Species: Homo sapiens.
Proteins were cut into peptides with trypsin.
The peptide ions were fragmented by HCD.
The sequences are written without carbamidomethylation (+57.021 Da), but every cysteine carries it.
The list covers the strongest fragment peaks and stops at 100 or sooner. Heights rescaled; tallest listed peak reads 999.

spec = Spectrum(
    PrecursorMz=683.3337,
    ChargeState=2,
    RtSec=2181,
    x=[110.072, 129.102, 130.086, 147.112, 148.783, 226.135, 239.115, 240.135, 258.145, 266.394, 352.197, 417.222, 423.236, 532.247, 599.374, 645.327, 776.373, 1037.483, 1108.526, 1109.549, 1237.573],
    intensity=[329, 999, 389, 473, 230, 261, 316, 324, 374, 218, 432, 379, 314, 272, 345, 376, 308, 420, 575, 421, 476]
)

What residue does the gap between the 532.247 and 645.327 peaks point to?
A gap of 113.080 fits leucine or isoleucine (L/I), residue mass 113.084.

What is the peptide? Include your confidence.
{"KEAFNMIDQNR": 0.99}

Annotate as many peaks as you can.
417.222: y3 +QNR, 532.247: y4 +D, 645.327: y5 +I, 776.373: y6 +M, 1037.483: y8 +FN, 1108.526: y9 +A, 1237.573: y10 +E, 258.145: b2 +KE, 240.135: b2-H2O

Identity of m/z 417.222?
m/z 417.222 is due to y3, that is, the last 3 residues (QNR), charge 1+.

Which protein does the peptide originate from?
Myosin regulatory light polypeptide 9 (MYL9, P24844), residues 35 to 45; number of other genes with the same peptide: 2.

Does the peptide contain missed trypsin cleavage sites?
Number missed: 1, directly after K1.

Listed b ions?
b2.